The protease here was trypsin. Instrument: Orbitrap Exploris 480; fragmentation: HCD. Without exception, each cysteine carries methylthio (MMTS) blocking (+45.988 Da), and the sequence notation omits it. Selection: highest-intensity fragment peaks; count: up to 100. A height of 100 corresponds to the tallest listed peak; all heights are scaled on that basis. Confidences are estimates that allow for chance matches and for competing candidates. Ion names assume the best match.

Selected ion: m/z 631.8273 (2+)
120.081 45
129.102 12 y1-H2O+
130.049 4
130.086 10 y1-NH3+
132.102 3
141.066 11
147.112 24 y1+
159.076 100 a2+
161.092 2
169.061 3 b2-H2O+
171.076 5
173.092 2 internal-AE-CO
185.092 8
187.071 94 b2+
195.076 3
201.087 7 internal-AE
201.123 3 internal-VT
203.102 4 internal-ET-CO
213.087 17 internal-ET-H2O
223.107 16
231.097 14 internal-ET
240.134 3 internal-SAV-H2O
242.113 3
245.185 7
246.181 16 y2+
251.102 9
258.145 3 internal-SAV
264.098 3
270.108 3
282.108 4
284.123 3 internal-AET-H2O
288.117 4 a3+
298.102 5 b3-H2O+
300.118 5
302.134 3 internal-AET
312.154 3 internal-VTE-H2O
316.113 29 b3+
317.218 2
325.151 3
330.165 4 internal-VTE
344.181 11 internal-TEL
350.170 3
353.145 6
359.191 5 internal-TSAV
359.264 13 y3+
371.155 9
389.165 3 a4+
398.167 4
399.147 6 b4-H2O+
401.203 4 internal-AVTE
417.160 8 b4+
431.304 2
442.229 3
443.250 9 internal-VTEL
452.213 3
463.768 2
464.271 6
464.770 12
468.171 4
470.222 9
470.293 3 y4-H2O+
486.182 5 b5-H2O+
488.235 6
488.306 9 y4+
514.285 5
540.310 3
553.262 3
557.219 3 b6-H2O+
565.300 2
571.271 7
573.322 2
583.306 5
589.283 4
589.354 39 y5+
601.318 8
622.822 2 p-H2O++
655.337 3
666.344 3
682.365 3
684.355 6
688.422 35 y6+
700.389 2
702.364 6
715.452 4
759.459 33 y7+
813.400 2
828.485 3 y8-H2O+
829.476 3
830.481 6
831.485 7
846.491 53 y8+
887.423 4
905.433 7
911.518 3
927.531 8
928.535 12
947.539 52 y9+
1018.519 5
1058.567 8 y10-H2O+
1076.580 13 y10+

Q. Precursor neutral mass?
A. The expression (m/z − 1.00728) × 2 evaluates to 1261.640 Da.

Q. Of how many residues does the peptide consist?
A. It has 12 residues.

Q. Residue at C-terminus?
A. Lysine, symbol K.

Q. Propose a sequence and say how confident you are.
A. DAETSAVTELVK
Conf.: almost certain